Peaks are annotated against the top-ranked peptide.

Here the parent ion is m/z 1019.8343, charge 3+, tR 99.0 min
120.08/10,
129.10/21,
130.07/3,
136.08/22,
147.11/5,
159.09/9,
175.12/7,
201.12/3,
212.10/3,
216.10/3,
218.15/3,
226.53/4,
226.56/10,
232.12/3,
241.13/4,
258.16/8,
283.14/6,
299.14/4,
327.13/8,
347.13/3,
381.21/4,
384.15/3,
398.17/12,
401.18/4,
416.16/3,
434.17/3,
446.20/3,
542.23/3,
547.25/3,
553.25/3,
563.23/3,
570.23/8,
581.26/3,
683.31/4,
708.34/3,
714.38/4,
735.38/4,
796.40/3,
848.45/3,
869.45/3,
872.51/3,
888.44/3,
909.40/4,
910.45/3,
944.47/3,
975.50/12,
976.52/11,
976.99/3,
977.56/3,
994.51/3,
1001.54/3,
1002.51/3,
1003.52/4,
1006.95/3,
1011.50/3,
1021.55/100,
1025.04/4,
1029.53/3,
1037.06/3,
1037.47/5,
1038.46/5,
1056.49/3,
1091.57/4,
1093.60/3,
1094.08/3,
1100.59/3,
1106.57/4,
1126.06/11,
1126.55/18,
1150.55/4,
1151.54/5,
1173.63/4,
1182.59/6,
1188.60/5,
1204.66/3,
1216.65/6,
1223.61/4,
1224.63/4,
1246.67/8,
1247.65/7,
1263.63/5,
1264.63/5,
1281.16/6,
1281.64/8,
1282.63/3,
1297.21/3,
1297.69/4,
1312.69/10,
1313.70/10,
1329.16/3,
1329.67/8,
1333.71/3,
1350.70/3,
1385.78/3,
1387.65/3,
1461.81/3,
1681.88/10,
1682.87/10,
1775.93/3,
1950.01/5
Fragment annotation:
147.11  y1
218.15  y2
381.21  y3
714.38  y6
1029.53  y9
1681.88  y15
1126.06  y20 2+
1182.59  y21 2+
1312.69  y23 2+
434.17  b4
1282.63  b23 2+
129.10  y1-H2O
201.12  y2-NH3
1011.50  y9-H2O
416.16  b4-H2O
563.23  b5-H2O
944.47  b9-NH3
120.08  imm(F)
136.08  imm(Y)
1126.55  y20 2+ iso1
ID: MSNTFILPGDYHPEEIIASVEYGLYAK (0.90)
Elemental formula: C141H209N31O43S; Theoretical neutral mass: 3056.4841 Da; Mass error: -1.0 ppm; Share of listed intensity explained: 24%; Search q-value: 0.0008; Taxon: Fervidobacterium pennivorans

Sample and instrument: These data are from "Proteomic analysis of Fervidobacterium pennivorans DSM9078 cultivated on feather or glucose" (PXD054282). Sampled organism(s): Fervidobacterium pennivorans DSM 9078. Experimental condition: strain: DSM 9078; genome: CP003260. Protein digestion was performed with trypsin. The instrument used was Orbitrap Exploris 480.